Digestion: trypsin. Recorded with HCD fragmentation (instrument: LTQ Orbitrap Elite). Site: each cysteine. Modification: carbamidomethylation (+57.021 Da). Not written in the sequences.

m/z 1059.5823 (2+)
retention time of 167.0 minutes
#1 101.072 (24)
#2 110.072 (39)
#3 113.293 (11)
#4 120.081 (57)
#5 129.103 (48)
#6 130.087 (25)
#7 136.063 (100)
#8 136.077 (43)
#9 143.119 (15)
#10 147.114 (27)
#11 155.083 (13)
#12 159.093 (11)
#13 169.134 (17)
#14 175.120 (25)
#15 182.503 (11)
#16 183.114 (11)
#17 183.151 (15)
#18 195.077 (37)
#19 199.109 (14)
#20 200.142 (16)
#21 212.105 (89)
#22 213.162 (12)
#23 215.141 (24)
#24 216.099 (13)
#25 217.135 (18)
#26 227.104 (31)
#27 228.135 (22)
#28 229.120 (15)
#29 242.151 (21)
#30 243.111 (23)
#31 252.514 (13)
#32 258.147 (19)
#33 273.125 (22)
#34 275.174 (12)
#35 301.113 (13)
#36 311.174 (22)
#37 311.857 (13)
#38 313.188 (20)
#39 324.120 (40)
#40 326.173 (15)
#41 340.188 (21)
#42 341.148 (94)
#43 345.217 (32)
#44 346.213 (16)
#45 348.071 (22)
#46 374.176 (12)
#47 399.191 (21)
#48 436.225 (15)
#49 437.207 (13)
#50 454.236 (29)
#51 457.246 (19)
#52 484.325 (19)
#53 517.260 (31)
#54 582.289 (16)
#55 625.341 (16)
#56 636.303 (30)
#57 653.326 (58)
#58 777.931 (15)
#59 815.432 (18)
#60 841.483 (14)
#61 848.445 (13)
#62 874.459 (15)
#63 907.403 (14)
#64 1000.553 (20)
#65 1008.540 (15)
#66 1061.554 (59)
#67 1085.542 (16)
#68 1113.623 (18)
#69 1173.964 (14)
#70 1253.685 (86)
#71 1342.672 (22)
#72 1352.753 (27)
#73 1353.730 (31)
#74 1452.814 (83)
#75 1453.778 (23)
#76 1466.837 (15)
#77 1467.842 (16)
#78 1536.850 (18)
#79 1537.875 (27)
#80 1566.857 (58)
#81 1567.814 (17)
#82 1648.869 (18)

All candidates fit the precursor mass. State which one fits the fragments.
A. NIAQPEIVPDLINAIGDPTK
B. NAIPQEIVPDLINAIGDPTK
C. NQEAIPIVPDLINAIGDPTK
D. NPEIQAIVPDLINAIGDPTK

The peptide is NPEIQAIVPDLINAIGDPTK (D). Matched ions (b and y): 8 for A, 7 for B, 8 for C and 12 for D.

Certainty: 0.99
Ions assigned: 341.148 = b3; 212.105 = b2; 1253.685 = y12; 653.326 = b6; 129.103 = y1-H2O; 324.120 = b3-NH3; 195.077 = b2-NH3; 345.217 = y3; 517.260 = y5; 636.303 = b6-NH3; 454.236 = b4; 147.114 = y1; 1352.753 = y13; 130.087 = y1-NH3; 101.072 = immonium Q; 340.188 = int. PEI; 242.151 = int. AIG; 313.188 = int. IQA; 815.432 = y8; 1536.850 = y15; 582.289 = b5; 326.173 = int. PDL; 436.225 = b4-H2O; 437.207 = b4-NH3; 848.445 = b8-NH3